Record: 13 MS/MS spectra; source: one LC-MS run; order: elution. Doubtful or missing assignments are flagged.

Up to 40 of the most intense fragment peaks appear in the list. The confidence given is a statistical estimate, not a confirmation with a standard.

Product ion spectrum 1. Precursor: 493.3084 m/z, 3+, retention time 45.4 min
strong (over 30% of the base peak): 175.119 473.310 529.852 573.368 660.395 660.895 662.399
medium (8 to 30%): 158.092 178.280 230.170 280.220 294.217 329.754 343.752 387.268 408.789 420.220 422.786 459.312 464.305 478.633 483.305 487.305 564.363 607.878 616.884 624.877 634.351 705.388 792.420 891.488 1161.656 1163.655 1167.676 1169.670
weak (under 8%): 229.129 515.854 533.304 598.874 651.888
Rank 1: [TMT6plex]-K[TMT6plex]VSATLSSAR, secure, 99%
Chemical formula: C58[13C]8H118N16[15N]2O19
Bond coverage: 9 of 9
Measured neutral mass: 1476.903 Da
Stretches of unproven order: none
Annotation: 175.119 is y1, 420.220 is y4, 533.304 is y5, 634.351 is y6, 705.388 is y7, 792.420 is y8, 891.488 is y9, 294.217 is b1++, 343.752 is b2++, 387.268 is b3++, 422.786 is b4++, 473.310 is b5++, 529.852 is b6++, 573.368 is b7++, 616.884 is b8++, 158.092 is y1-NH3, 229.129 is y2-NH3, 464.305 is b5-H2O++, 564.363 is b7-H2O++, 607.878 is b8-H2O++, 487.305 is p-H2O+++, 230.170 is cleaved tag

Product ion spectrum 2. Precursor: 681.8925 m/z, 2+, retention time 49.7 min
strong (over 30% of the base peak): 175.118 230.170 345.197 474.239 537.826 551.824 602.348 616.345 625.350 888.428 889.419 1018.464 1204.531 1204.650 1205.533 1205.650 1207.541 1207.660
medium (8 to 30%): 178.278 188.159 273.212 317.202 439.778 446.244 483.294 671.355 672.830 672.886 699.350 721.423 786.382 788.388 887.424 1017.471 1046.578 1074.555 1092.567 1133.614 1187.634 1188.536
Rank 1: [TMT6plex]-SGFK[TMT6plex]SHEL, favoured, 75%
Measured neutral mass: 1361.770 Da
Annotation: 1046.578 is y7, 317.202 is b1, 439.778 is b4++, 483.294 is b5++, 551.824 is b6++, 616.345 is b7++, 672.886 is p-H2O++, 230.170 is cleaved tag

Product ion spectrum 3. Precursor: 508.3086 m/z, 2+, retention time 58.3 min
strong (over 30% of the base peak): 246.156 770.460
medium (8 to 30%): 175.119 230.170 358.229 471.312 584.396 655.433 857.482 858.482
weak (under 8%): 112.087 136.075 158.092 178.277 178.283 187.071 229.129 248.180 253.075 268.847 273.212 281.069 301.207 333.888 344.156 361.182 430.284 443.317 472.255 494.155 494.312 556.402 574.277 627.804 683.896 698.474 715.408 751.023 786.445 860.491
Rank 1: [TMT6plex]-AGLLADAR, secure, 99%
Chemical formula: C41[13C]4H79N12[15N]O13
Bond coverage: 7 of 7
Measured neutral mass: 1014.603 Da
Stretches of unproven order: none
Annotation: 175.119 is y1, 246.156 is y2, 361.182 is y3, 715.408 is y7, 301.207 is b1, 358.229 is b2, 471.312 is b3, 584.396 is b4, 655.433 is b5, 770.460 is b6, 158.092 is y1-NH3, 229.129 is y2-NH3, 344.156 is y3-NH3, 273.212 is a1, 443.317 is a3, 556.402 is a4, 187.071 is AD internal, 112.087 is immonium R-NH3, 230.170 is cleaved tag

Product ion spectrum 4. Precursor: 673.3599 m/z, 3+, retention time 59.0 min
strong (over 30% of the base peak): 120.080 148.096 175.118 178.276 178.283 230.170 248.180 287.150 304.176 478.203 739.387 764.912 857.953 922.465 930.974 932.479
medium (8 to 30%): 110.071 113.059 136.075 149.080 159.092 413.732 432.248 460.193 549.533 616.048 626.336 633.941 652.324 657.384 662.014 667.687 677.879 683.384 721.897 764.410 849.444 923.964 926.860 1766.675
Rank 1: FRWSSETK[TMT6plex]LYSQTR, probable, 85%
Chemical formula: C88[13C]4H141N24[15N]O26
Bond coverage: 6 of 13
Measured neutral mass: 2017.058 Da
Stretches of unproven order: F1-R2, E6-K8, L9-Y10, S11-T13
Annotation: 175.118 is y1, 677.879 is y9++, 764.912 is y11++, 857.953 is y12++, 304.176 is b2, 626.336 is b8++, 764.410 is b10++, 849.444 is y12-NH3++, 287.150 is b2-NH3, 667.687 is p-NH3+++, 120.080 is immonium F, 136.075 is immonium Y, 159.092 is immonium W, 230.170 is cleaved tag

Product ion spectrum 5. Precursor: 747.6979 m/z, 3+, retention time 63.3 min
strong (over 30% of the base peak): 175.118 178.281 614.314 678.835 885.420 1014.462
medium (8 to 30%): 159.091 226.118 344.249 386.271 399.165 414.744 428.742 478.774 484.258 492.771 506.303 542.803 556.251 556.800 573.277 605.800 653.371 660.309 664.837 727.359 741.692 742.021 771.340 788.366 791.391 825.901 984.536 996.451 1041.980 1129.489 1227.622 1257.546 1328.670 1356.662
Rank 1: [TMT6plex]-RHFWQQDEPQSPWDR, secure, 99%
Chemical formula: C98[13C]4H142N29[15N]O28
Bond coverage: 10 of 14
Measured neutral mass: 2240.072 Da
Stretches of unproven order: H2-W4, P12-D14
Annotation: 175.118 is y1, 573.277 is y4, 660.309 is y5, 788.366 is y6, 885.420 is y7, 1014.462 is y8, 1129.489 is y9, 1257.546 is y10, 386.271 is b1, 428.742 is b4++, 984.536 is b5, 492.771 is b5++, 556.800 is b6++, 1227.622 is b7, 614.314 is b7++, 1356.662 is b8, 678.835 is b8++, 727.359 is b9++, 791.391 is b10++, 556.251 is y4-NH3, 771.340 is y6-NH3, 996.451 is y8-H2O, 506.303 is b2-NH3, 653.371 is b3-NH3, 484.258 is b5-NH3++, 605.800 is b7-NH3++, 825.901 is b11-H2O++, 1328.670 is a8, 741.692 is p-H2O+++, 742.021 is p-NH3+++, 226.118 is PQ internal, 399.165 is PWD internal, 159.091 is immonium W

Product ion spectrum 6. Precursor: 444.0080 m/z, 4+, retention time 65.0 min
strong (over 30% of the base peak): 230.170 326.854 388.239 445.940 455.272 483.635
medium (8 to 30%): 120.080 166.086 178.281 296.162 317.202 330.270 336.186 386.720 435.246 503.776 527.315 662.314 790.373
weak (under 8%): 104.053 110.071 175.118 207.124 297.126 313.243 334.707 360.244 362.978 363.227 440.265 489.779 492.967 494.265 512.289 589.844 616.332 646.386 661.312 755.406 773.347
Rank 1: [TMT6plex]-SAPMRPHK[TMT6plex]IMF, secure, 99%
Chemical formula: C75[13C]8H135N19[15N]2O17S2
Bond coverage: 9 of 10
Measured neutral mass: 1772.003 Da
Stretches of unproven order: P3-M4
Annotation: 166.086 is y1, 297.126 is y2, 317.202 is b1, 388.239 is b2, 616.332 is b4, 386.720 is b5++, 435.246 is b6++, 503.776 is b7++, 336.186 is b7+++, 455.272 is b8+++, 492.967 is b9+++, 755.406 is b5-NH3, 360.244 is a2, 104.053 is immonium M, 110.071 is immonium H, 120.080 is immonium F, 230.170 is cleaved tag

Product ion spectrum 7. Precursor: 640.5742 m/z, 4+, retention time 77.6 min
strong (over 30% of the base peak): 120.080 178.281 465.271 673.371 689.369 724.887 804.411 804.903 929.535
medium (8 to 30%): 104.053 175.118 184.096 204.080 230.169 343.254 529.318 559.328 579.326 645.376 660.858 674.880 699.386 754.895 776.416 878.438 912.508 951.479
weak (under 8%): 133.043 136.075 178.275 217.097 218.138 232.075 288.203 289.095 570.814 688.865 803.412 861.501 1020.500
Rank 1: [TMT6plex]-ITDNMFC[Carbamidomethyl]AGYK[Succinyl]PNEGK[TMT6plex]R, probable, 90%
Chemical formula: C105[13C]8H177N27[15N]2O34S2
Bond coverage: 11 of 16
Measured neutral mass: 2558.268 Da
Stretches of unproven order: T2-D3, P12-K16
Annotation: 175.118 is y1, 929.535 is y6, 465.271 is y6++, 579.326 is y7++, 660.858 is y8++, 689.369 is y9++, 724.887 is y10++, 804.903 is y11++, 878.438 is y12++, 343.254 is b1, 559.328 is b3, 673.371 is b4, 804.411 is b5, 951.479 is b6, 912.508 is y6-NH3, 570.814 is y7-NH3++, 645.376 is a4, 776.416 is a5, 204.080 is C[Carbamidomethyl]A-CO internal, 232.075 is C[Carbamidomethyl]A internal, 289.095 is C[Carbamidomethyl]AG internal, 104.053 is immonium M, 120.080 is immonium F, 133.043 is immonium C(cam), 136.075 is immonium Y, 230.169 is cleaved tag

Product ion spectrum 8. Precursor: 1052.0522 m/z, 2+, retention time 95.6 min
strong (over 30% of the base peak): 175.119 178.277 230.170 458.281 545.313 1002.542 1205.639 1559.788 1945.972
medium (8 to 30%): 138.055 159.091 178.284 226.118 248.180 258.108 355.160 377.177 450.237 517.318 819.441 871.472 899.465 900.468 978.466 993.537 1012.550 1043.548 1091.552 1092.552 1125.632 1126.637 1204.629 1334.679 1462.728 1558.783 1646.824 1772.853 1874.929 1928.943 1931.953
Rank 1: [TMT6plex]-K[Succinyl]SPQELLC[Carbamidomethyl]GASLISDR, uncertain, 40%
Measured neutral mass: 2102.090 Da
Annotation: 175.119 is y1, 377.177 is y3, 978.466 is y9, 1091.552 is y10, 1204.629 is y11, 1558.783 is y14, 458.281 is b1, 545.313 is b2, 899.465 is b5, 1012.550 is b6, 1125.632 is b7, 517.318 is a2, 871.472 is a5, 355.160 is PQE internal, 230.170 is cleaved tag, 900.468 is b5 isotope, 1092.552 is y10 isotope, 1126.637 is b7 isotope, 1205.639 is y11 isotope

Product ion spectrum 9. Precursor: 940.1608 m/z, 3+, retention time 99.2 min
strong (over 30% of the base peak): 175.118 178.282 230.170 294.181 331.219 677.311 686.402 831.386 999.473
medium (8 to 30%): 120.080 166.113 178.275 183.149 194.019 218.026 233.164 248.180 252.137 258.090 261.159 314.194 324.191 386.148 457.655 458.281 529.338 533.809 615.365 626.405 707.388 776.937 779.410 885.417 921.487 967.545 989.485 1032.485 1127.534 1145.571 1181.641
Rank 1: FLYGK[TMT6plex]EVDGTAFVIFGVQDGDRR, probable, 90%
Chemical formula: C126[13C]4H197N32[15N]O37
Bond coverage: 8 of 22
Measured neutral mass: 2817.461 Da
Stretches of unproven order: F1-L2, Y3-E6, G9-F12, V13-D19, G20-D21
Annotation: 175.118 is y1, 331.219 is y2, 166.113 is y2++, 252.137 is y4++, 261.159 is b2, 967.545 is b6, 533.809 is b7++, 1181.641 is b8, 779.410 is b12++, 314.194 is y2-NH3, 885.417 is y8-NH3, 1032.485 is y9-NH3, 1145.571 is y10-NH3, 233.164 is a2, 707.388 is YGK[TMT6plex]E internal, 120.080 is immonium F, 230.170 is cleaved tag

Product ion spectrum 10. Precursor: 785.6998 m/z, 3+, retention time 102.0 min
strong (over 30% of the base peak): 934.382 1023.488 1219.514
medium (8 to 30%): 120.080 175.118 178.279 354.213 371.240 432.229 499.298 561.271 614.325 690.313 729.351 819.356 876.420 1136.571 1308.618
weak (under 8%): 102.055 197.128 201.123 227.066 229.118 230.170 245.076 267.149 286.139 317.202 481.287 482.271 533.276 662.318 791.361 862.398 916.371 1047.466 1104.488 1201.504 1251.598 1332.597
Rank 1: [TMT6plex]-SDEEEDLGDIFFDDQPVR, secure, 99%
Chemical formula: C99[13C]4H152N23[15N]O39
Bond coverage: 16 of 17
Measured neutral mass: 2354.078 Da
Stretches of unproven order: P16-V17
Annotation: 175.118 is y1, 371.240 is y3, 499.298 is y4, 614.325 is y5, 729.351 is y6, 876.420 is y7, 1023.488 is y8, 1136.571 is y9, 1251.598 is y10, 1308.618 is y11, 317.202 is b1, 432.229 is b2, 561.271 is b3, 690.313 is b4, 819.356 is b5, 934.382 is b6, 1047.466 is b7, 1104.488 is b8, 1219.514 is b9, 1332.597 is b10, 354.213 is y3-NH3, 481.287 is y4-H2O, 482.271 is y4-NH3, 916.371 is b6-H2O, 1201.504 is b9-H2O, 533.276 is a3, 662.318 is a4, 791.361 is a5, 197.128 is PV internal, 201.123 is DL-CO internal, 227.066 is DE-H2O internal, 229.118 is DL internal, 245.076 is DE internal, 286.139 is DLG internal, 102.055 is immonium E, 120.080 is immonium F, 230.170 is cleaved tag

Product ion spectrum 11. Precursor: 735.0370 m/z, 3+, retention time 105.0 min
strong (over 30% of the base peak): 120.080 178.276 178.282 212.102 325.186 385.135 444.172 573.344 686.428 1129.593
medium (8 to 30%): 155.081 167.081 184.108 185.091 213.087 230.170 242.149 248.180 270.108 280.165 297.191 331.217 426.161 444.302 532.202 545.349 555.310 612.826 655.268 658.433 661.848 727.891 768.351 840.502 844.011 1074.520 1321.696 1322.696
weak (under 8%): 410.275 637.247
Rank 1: [TMT6plex]-TLEIPGSSDPNIIPDGDFS, probable, 90%
Chemical formula: C94[13C]4H152N21[15N]O35
Bond coverage: 7 of 18
Measured neutral mass: 2202.089 Da
Stretches of unproven order: P5-G6, S7-D9, P10-I13, P14-S19
Annotation: 637.247 is y6, 331.217 is b1, 444.302 is b2, 573.344 is b3, 686.428 is b4, 840.502 is b6, 1129.593 is b9, 545.349 is a3, 658.433 is a4, 270.108 is PDG internal, 325.186 is PNI internal, 385.135 is PDGD internal, 444.172 is PGSSD internal, 532.202 is PDGDF internal, 120.080 is immonium F, 230.170 is cleaved tag

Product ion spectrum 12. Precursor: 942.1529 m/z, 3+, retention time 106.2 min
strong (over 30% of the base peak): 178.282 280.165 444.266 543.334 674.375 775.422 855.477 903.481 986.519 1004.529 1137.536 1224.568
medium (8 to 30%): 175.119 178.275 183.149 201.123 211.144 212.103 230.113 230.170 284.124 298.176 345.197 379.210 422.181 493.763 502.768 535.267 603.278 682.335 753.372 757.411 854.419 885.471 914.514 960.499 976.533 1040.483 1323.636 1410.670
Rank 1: [TMT6plex]-DIVMTQTPLSVSVSPGETAFISC[Carbamidomethyl]R, favoured, 75%
Measured neutral mass: 2823.437 Da
Annotation: 175.119 is y1, 422.181 is y3, 535.267 is y4, 682.335 is y5, 753.372 is y6, 854.419 is y7, 1040.483 is y9, 1137.536 is y10, 1224.568 is y11, 1323.636 is y12, 1410.670 is y13, 345.197 is b1, 280.165 is PLS-H2O internal, 284.124 is PGE internal, 298.176 is PLS internal, 603.278 is PGETAF internal, 230.170 is cleaved tag

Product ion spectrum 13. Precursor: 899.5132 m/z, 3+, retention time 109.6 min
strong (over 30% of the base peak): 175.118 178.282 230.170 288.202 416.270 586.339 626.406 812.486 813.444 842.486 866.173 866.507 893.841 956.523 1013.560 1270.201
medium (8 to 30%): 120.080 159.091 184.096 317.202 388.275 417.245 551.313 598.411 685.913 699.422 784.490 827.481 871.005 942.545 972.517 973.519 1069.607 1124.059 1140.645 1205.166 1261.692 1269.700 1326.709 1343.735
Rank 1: [TMT6plex]-QK[Succinyl]LQELQEK[TMT6plex]LSPLGEELR, probable, 90%
Chemical formula: C113[13C]8H204N28[15N]2O38
Bond coverage: 11 of 17
Measured neutral mass: 2695.518 Da
Stretches of unproven order: Q1-K2, Q7-E8, L10-S11, P12-E15
Annotation: 175.118 is y1, 288.202 is y2, 417.245 is y3, 813.444 is y7, 1013.560 is y9, 685.913 is y10++, 871.005 is y13++, 586.339 is b2, 699.422 is b3, 827.481 is b4, 956.523 is b5, 1069.607 is b6, 1326.709 is b8, 842.486 is b9++, 942.545 is b11++, 1140.645 is b15++, 1205.166 is b16++, 893.841 is p-NH3+++, 230.170 is cleaved tag

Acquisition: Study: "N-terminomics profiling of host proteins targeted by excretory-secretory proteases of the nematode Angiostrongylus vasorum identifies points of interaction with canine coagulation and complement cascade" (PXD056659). Species in the dataset: Canis lupus familiaris and Angiostrongylus vasorum. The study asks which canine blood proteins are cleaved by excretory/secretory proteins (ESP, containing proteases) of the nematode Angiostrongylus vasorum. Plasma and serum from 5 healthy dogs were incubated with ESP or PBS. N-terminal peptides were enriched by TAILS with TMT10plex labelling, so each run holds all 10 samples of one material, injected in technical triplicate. The sample: material: serum; health: healthy; tmt channels: Angiostrongylus vasorum ESP-treated and PBS control, 5 dogs each; extract: post-polymer N-terminal peptides (TAILS). The proteins were cleaved with trypsin. Mass spectrometer: Orbitrap Fusion Lumos. Fragmentation method: HCD.